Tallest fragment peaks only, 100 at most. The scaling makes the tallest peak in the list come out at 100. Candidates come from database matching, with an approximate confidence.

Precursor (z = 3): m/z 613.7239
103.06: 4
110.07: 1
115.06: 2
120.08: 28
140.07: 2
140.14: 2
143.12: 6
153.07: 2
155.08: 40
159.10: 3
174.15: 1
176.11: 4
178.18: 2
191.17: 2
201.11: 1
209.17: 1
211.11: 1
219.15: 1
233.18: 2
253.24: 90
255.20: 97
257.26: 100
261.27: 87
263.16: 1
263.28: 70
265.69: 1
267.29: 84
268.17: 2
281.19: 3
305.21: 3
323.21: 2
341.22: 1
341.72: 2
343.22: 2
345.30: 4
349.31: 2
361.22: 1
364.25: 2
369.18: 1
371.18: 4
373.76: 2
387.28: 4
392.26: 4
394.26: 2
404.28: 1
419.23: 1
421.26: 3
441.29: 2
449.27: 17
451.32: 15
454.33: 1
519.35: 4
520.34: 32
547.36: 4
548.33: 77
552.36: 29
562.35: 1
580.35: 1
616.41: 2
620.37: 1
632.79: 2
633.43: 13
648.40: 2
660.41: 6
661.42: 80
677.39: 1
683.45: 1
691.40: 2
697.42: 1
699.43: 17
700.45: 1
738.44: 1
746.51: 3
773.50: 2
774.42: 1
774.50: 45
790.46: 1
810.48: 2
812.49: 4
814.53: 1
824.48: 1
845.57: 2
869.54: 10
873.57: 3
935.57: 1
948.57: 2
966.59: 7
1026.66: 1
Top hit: [TMTpro]-SGVILVPGLFTK[TMTpro]
Est. probability: 0.99
Alternative assignments: nothing close
Mods: a TMTpro tag on the N-terminus and a TMTpro tag on K12; Elemental formula: C75[13C]14H149N15[15N]4O21; Monoisotopic mass: 1838.1527 Da; Mass error: -1.5 ppm; Matched intensity: 34%; Bond coverage: 8 of 11; Cleavage: one end was not made by the enzyme; Residues whose order the peaks leave open: S1-V3, G8-L9
Peak annotations:
F immonium 120.08
internal PGL 268.17
whole tag 305.21
y3-H2O(2+) 341.22
a1 364.25
internal GLFT 419.23
y1 451.32
a3 520.34
b3 548.33
y2 552.36
a4 633.43
b4 661.42
y3 699.43
a5 746.51
b5 774.50
a6 845.57
y5 869.54
b6 873.57
y6-H2O 948.57
y6 966.59

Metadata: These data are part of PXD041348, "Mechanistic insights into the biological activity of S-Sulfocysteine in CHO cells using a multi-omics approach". This one is from Cricetulus griseus. Proteins were subjected to digestion with trypsin. The measurements were made on timsTOF Pro.